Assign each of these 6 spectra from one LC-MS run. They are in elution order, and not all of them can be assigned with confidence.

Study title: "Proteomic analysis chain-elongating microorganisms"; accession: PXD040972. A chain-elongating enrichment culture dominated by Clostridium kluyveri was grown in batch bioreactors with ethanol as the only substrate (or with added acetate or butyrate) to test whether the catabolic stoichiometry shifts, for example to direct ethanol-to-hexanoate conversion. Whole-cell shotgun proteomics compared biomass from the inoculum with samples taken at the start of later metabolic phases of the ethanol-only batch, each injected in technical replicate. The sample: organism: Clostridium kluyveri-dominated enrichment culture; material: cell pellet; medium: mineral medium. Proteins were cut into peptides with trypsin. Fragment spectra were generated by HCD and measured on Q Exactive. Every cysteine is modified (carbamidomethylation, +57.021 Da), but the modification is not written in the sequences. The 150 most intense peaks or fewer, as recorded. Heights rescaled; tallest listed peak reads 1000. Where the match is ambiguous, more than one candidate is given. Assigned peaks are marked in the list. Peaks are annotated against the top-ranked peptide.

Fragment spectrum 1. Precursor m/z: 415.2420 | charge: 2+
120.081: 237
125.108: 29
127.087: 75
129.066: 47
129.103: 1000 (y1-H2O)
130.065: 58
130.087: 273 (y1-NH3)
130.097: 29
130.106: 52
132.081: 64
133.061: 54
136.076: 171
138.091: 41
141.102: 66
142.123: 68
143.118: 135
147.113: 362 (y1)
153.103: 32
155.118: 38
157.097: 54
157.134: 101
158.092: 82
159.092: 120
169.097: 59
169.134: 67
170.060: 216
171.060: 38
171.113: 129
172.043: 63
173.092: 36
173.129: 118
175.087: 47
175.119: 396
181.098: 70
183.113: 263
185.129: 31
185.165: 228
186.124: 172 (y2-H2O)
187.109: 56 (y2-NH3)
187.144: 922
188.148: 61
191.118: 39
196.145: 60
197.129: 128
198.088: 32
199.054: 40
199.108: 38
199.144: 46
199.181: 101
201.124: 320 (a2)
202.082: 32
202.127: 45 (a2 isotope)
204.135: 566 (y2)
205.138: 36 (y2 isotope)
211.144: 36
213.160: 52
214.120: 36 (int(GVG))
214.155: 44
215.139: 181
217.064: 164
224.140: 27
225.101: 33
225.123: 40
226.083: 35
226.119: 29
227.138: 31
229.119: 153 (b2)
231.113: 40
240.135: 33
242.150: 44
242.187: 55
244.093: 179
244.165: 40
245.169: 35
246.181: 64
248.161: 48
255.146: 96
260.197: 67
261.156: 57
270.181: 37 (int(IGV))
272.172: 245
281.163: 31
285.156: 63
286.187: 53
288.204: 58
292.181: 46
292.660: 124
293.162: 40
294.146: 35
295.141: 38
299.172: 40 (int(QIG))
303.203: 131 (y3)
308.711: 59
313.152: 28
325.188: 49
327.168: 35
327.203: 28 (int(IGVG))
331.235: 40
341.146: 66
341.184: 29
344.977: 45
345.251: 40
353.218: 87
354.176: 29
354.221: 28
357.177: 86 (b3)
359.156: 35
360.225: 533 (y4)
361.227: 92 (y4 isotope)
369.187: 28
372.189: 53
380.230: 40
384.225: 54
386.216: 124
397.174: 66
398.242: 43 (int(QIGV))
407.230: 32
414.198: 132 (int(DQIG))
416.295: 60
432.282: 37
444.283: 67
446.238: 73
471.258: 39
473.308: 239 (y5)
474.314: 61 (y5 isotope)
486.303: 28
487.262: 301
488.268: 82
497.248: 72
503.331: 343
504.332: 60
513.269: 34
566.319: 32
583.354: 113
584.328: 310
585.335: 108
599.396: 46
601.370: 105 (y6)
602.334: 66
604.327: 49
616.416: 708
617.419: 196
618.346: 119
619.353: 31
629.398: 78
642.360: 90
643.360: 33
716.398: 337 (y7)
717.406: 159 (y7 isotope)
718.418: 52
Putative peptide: LDQIGVGK (prob. 0.98)
Calculated mass: 828.4705 Da | Precursor mass error: -1.3 ppm | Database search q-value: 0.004

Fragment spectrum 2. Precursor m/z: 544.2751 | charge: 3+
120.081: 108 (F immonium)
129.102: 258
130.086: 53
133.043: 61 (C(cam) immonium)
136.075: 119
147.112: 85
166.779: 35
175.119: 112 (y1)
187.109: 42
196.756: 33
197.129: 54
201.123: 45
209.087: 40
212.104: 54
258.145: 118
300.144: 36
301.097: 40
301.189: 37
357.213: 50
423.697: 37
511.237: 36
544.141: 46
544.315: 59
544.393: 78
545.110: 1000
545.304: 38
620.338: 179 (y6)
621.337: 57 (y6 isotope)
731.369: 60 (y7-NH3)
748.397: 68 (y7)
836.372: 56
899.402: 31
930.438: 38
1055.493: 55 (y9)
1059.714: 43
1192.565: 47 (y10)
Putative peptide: KPNVHCFQSGSTLR (prob. 0.90)
Calculated mass: 1629.8046 Da | Precursor mass error: -0.7 ppm | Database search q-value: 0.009

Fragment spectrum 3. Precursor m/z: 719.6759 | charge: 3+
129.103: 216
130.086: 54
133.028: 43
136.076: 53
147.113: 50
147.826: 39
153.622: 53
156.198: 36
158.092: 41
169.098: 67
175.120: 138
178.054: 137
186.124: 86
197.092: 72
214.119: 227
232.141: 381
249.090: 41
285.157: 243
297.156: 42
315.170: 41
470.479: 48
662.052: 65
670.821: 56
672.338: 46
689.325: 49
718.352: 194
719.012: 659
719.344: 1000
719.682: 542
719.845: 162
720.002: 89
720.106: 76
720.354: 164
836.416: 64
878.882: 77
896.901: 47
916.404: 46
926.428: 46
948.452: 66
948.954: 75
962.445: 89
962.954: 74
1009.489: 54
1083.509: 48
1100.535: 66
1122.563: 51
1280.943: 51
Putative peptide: no confident match

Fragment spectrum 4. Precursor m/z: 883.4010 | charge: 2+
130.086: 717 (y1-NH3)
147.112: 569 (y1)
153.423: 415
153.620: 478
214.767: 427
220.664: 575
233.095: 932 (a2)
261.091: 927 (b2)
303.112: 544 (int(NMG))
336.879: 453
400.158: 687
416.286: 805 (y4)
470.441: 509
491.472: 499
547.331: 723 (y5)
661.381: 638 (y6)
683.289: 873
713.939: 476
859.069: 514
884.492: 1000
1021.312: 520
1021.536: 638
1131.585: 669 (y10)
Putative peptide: MEENMNNEINMGIVK (prob. 0.90)
Calculated mass: 1764.7845 Da | Precursor mass error: +1.7 ppm | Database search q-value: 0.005

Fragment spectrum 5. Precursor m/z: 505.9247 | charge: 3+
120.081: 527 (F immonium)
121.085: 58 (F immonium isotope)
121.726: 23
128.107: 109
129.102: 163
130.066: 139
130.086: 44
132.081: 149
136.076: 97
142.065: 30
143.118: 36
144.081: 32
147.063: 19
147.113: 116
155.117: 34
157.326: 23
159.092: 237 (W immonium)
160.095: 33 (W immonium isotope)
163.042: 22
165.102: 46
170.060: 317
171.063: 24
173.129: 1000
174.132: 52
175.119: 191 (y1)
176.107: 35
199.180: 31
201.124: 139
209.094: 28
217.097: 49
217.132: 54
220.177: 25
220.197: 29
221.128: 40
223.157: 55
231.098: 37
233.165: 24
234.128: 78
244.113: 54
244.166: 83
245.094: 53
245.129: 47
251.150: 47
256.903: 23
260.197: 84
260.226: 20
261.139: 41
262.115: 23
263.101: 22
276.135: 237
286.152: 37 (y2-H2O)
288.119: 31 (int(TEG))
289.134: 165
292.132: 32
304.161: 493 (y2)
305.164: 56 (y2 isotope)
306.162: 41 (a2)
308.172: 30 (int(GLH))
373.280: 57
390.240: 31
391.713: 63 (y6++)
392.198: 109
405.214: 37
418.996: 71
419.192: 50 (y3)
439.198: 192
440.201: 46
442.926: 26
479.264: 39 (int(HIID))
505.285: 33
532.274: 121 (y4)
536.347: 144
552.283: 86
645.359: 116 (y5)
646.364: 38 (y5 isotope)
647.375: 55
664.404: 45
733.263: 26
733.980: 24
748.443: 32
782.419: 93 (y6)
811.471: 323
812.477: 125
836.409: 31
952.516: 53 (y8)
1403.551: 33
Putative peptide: WFTEGLHIIDER (prob. 0.98)
Calculated mass: 1514.7518 Da | Precursor mass error: +0.3 ppm | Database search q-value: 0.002

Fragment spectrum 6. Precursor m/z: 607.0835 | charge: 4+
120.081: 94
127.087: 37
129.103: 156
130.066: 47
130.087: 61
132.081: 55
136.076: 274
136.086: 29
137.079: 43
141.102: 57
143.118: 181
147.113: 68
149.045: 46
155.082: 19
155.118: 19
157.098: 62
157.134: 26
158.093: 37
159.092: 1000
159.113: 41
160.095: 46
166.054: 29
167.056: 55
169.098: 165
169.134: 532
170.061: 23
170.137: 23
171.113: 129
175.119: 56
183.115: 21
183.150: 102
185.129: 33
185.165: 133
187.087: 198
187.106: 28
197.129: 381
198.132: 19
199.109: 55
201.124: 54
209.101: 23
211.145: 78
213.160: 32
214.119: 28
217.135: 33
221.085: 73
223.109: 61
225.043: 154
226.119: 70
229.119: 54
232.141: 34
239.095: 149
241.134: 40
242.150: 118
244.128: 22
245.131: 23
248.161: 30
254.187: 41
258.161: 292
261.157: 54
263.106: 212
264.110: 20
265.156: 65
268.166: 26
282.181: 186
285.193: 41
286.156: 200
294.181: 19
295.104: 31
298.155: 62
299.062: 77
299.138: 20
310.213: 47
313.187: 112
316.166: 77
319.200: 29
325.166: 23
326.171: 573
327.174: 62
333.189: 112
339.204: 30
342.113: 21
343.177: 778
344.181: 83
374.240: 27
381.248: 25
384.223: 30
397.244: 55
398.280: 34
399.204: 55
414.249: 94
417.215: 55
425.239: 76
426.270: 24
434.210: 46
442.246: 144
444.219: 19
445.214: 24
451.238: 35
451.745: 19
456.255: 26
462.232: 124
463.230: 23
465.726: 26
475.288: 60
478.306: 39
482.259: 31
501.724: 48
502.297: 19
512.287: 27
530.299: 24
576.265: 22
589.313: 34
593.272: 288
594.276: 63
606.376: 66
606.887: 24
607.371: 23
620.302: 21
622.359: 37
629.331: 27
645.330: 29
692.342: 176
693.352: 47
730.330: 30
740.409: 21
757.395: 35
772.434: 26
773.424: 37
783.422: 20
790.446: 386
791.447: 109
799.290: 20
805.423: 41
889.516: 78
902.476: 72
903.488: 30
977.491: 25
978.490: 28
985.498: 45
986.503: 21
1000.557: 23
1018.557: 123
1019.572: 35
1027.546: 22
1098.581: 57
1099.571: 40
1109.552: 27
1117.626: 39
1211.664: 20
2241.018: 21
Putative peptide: unidentified